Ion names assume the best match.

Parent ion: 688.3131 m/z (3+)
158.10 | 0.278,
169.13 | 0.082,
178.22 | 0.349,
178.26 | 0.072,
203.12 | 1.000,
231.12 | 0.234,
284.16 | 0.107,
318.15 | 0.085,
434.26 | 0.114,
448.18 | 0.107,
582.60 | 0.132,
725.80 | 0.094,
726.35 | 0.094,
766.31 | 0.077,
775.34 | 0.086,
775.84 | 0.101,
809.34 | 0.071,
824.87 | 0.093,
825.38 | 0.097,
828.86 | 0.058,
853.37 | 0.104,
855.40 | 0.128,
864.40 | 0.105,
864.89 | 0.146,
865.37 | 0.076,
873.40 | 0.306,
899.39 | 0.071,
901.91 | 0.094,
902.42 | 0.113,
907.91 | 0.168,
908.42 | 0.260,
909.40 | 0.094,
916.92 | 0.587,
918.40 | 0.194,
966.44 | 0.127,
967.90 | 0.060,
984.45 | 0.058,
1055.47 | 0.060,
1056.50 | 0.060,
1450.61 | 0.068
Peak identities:
m/z 203.12: a2
m/z 916.92: y16^2+
m/z 873.40: y15^2+
m/z 908.42: y16-18^2+ 13C
m/z 231.12: b2
m/z 907.91: y16-18^2+
m/z 864.89: y15-17^2+
m/z 855.40: y7
m/z 966.44: y17^2+
m/z 434.26: y4
m/z 284.16: int(VSP)
m/z 864.40: y15-18^2+
m/z 775.84: y13^2+ 13C
m/z 725.80: y12^2+
m/z 824.87: y14^2+
m/z 775.34: y13^2+
m/z 318.15: b3
m/z 766.31: b7
m/z 1450.61: y12
m/z 984.45: y8
Best match: MVSPVVDEIAEEYESSIK with a calcium ion in place of two protons (+37.947 Da) (unlocalised) - fairly confident, 90%
From protein: Thioredoxin (trxA, P50254) | Location: 36-53 | Observed mass: 2061.917 Da

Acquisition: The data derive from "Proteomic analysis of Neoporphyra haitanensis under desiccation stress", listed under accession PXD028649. The sample was sourced from Pyropia haitanensis. Conditions of this sample: material: thalli; treatment: desiccation to 5% relative water content. Protease: trypsin. Instrument: Orbitrap Fusion Lumos; fragmentation: HCD.